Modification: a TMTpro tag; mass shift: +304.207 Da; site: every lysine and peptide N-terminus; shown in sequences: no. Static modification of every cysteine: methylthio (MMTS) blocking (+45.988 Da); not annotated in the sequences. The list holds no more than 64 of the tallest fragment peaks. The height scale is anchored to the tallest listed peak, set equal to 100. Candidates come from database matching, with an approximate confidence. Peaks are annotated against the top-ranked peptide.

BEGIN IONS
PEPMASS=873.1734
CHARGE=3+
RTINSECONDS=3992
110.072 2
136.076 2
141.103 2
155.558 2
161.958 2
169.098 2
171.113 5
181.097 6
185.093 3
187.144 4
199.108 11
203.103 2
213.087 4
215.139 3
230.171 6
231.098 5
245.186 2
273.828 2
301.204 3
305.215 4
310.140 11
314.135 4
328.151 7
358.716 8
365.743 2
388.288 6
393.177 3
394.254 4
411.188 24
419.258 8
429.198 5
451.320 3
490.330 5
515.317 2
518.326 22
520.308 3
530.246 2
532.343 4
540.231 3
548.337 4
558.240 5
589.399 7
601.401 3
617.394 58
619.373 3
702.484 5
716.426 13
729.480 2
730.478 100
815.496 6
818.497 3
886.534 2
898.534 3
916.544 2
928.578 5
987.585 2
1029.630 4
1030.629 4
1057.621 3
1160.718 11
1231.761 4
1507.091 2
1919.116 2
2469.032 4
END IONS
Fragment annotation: 141.10 [int AP-CO]; 169.10 [int AP]; 171.11 [int VA]; 181.10 [int PT-H2O]; 187.14 [int TL-CO]; 199.11 [int PT]; 203.10 [int TE-CO]; 213.09 [int TE-H2O]; 215.14 [int TL]; 231.10 [int TE]; 245.19 [y2]; 305.22 [whole tag]; 310.14 [int PTE-H2O]; 328.15 [int PTE]; 419.26 [b1]; 429.20 [int PTET]; 490.33 [a2]; 518.33 [b2]; 532.34 [y7 2+]; 548.34 [int KD]; 558.24 [int PTETE]; 589.40 [a3]; 601.40 [int PAK]; 617.39 [b3]; 619.37 [int AKD]; 702.48 [a4]; 716.43 [int PAKD]; 730.48 [b4]; 815.50 [int PAKDV]; 916.54 [int PAKDVT]; 928.58 [b6]; 1029.63 [a7]; 1030.63 [a7 13C]; 1057.62 [b7]; 1160.72 [y8]; 1231.76 [y9]
Hits:
1) NVVLPTETEVAPAKDVTLL | 99%
Modified residues: only the fixed ones; Elemental formula: C106[13C]14H203N23[15N]4O36; Calculated mass: 2616.5235 Da; Precursor mass error: -9.6 ppm; Explained intensity: 76%; Bond coverage: 10 of 18; Species: Homo sapiens; Termini: one end was not made by the enzyme

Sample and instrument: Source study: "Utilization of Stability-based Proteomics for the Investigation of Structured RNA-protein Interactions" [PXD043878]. Organism(s): Homo sapiens. Sample details: strain: LNCaP; material: nuclear lysate. For digestion, trypsin was used. Instrument used: Orbitrap Exploris 480. Fragmentation used: HCD.